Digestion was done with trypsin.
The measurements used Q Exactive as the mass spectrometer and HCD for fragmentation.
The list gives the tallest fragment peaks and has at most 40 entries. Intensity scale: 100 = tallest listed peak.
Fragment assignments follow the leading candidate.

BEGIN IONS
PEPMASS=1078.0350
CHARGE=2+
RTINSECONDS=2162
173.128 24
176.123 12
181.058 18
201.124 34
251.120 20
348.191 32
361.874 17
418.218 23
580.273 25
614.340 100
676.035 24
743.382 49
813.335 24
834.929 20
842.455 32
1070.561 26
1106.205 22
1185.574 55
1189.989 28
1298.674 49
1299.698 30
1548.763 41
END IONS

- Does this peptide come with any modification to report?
  No, none.

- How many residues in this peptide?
  It contains 18 residues.

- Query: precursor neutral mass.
  By the relation M = (m/z − 1.00728) × 2, M is 2154.055 Da.

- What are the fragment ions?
  418.218 -> y3 | 614.340 -> y5 | 743.382 -> y6 | 842.455 -> y7 | 1070.561 -> y9 | 1185.574 -> y10 | 1298.674 -> y11 | 1548.763 -> y13 | 201.124 -> b2 | 348.191 -> b3 | 173.128 -> a2

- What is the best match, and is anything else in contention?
  #1 TVFMQSYIDEVVEPVGWR (almost certain, 99%)

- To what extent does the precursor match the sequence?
  The computed m/z is 1078.0301; the error is therefore +4.6 ppm.